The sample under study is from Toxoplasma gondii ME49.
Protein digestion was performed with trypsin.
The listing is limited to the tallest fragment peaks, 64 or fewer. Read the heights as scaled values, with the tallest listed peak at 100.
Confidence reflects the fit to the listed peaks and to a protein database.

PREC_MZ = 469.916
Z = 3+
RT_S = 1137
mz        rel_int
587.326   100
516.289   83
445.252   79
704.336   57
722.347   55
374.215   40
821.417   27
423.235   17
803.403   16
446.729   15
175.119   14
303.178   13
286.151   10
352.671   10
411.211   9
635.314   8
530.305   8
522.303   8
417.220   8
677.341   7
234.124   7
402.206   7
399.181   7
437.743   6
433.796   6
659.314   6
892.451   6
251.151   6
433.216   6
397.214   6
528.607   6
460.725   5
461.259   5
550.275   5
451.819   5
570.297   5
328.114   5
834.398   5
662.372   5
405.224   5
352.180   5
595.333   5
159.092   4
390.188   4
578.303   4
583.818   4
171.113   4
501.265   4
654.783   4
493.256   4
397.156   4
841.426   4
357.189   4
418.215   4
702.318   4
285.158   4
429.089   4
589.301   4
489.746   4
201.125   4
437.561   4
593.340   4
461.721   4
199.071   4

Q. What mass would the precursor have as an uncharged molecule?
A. M = (m/z − 1.00728) × 3 = 1406.726 Da.

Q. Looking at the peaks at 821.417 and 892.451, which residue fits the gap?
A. Observed difference: 71.034. Matching residue: alanine (A). Residue mass: 71.037.

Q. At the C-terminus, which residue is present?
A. Arginine, written R.

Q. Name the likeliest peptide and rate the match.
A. {"LHTAPDSVAAAAQR": "99%"}

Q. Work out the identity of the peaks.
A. 171.11 int(VA); 175.12 y1; 251.15 b2; 285.16 int(AAAA); 286.15 y2-NH3; 303.18 y2; 352.67 b7-H2O²⁺; 357.19 y3-NH3; 374.22 y3; 402.21 b8-H2O²⁺; 405.22 b4-H2O; 411.21 b8²⁺; 423.24 b4; 445.25 y4; 446.73 b9²⁺; 493.26 y10²⁺; 516.29 y5; 570.30 y6-NH3; 587.33 y6; 635.31 b6; 704.34 b7-H2O; 722.35 b7; 803.40 b8-H2O; 821.42 b8; 892.45 b9

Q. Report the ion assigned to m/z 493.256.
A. That's y10²⁺ at m/z 493.256, in other words the last 10 residues (PDSVAAAAQR), charge 2+.

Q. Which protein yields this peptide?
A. CW-type domain-containing protein (TGME49_244120, S8FA60), residues 141 to 154.